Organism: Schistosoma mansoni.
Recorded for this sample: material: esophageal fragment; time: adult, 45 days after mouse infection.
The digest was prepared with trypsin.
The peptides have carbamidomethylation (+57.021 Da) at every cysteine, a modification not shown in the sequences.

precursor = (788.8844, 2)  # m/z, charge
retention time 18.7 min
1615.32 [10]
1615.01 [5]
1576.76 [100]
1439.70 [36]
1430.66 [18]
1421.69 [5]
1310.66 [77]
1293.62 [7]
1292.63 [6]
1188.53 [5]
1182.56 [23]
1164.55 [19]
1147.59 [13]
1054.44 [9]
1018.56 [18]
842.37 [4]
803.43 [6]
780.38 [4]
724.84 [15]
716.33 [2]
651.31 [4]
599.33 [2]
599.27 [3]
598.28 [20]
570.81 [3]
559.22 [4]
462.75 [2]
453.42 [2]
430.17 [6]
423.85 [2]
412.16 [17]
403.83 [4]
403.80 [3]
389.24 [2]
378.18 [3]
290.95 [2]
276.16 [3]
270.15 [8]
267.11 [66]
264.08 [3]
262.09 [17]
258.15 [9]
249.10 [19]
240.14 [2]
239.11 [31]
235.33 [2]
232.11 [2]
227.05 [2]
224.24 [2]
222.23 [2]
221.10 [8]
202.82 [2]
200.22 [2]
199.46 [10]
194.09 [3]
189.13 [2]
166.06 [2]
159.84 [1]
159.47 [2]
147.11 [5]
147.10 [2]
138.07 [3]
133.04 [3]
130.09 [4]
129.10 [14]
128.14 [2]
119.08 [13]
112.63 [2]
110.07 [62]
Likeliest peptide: HEYESKREELEK - very strong
Modifications: none; Elemental formula: C67H105N19O25; Theoretical neutral mass: 1575.7529 Da; Error: +0.9 ppm; Intensity explained: 69%; Stretches of unproven order: S5-K6, R7-E9
Peak labels: 110.07 imm(H); 129.10 y_1-H2O; 130.09 y_1-NH3; 147.11 y_1; 239.11 a_2; 249.10 b_2-H2O; 258.15 y_2-H2O; 267.11 b_2; 276.16 y_2; 389.24 y_3; 412.16 b_3-H2O; 430.17 b_3; 559.22 b_4; 651.31 b_10++; 803.43 y_6; 1018.56 y_8; 1147.59 y_9; 1188.53 b_9; 1293.62 y_10-NH3; 1310.66 y_10; 1421.69 y_11-H2O; 1430.66 b_11; 1439.70 y_11; 1576.76 precursor